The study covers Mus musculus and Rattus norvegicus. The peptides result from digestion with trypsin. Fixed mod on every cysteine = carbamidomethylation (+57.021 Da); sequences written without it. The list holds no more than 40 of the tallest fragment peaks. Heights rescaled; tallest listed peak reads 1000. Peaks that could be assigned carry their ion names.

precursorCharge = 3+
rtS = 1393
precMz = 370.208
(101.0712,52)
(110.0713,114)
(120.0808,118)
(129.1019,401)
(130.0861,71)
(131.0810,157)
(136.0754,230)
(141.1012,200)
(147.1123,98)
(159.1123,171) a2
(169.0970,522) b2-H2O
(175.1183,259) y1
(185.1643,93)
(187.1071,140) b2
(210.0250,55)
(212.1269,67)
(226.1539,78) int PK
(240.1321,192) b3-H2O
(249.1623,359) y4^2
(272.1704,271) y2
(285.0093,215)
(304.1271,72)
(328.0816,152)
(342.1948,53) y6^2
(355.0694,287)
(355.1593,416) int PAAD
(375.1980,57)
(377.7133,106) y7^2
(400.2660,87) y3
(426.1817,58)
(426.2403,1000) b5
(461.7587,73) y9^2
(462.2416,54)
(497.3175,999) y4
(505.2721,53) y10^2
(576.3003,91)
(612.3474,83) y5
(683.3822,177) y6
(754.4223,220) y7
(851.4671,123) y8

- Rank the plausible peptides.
  VSAPAADPKPR
Probability: 99%